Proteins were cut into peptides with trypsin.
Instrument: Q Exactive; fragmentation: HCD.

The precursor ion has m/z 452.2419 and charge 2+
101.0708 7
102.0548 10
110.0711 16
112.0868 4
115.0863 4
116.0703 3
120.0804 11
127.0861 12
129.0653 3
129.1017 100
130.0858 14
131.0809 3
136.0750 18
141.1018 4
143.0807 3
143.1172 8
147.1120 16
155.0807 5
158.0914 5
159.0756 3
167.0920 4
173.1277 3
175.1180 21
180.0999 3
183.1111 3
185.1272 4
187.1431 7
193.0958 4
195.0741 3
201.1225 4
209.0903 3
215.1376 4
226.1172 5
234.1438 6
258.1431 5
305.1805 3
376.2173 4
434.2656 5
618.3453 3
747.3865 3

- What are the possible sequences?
  (+57.02)-VEEIAASK
Conf.: 90%

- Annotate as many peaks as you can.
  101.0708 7 ?
102.0548 10 Imm-E
110.0711 16 ?
112.0868 4 ?
115.0863 4 AA-CO internal
116.0703 3 ?
120.0804 11 ?
127.0861 12 ?
129.0653 3 ?
129.1017 100 a1
130.0858 14 y1-NH3
131.0809 3 AS-CO internal
136.0750 18 ?
141.1018 4 ?
143.0807 3 AA internal
143.1172 8 ?
147.1120 16 y1
155.0807 5 ?
158.0914 5 ?
159.0756 3 AS internal
167.0920 4 ?
173.1277 3 ?
175.1180 21 ?
180.0999 3 y4-NH3²⁺
183.1111 3 ?
185.1272 4 IA internal
187.1431 7 ?
193.0958 4 ?
195.0741 3 ?
201.1225 4 ?
209.0903 3 ?
215.1376 4 ?
226.1172 5 ?
234.1438 6 y2
258.1431 5 a2
305.1805 3 y3
376.2173 4 y4
434.2656 5 ?
618.3453 3 y6
747.3865 3 y7

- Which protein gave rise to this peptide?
  Large ribosomal subunit protein eL20 (RPL18A, Q02543), residues 129 to 136.

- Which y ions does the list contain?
  y1, y2, y3, y4, y6 and y7.